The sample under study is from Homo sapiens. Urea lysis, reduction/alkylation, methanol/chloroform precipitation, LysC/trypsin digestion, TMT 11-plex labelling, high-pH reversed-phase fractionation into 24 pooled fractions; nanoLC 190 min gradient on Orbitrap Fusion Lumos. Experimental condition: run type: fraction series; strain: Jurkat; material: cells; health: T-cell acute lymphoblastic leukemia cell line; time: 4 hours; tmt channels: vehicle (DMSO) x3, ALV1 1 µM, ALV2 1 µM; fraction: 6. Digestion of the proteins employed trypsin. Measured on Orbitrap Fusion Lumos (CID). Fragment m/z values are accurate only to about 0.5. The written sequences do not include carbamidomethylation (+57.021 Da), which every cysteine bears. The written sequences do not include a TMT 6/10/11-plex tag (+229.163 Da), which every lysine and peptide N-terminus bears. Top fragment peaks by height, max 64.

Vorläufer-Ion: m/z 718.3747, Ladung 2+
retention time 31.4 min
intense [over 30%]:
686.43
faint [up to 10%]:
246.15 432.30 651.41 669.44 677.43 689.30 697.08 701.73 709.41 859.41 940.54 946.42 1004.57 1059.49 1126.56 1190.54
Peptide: M[+15.9949]LSGIGAEGEAR (good)
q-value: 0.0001 | Protein match: Chromatin assembly factor 1 subunit B (CHAF1B, Q13112) | Organism: Homo sapiens
Ions assigned: 246.15 -> y2 +AR | 432.30 -> y4 +GE | 689.30 -> y7 +GAE | 859.41 -> y9 +GI | 946.42 -> y10 +S | 1059.49 -> y11 +L | 1004.57 -> b8 | 1190.54 -> b10 +GE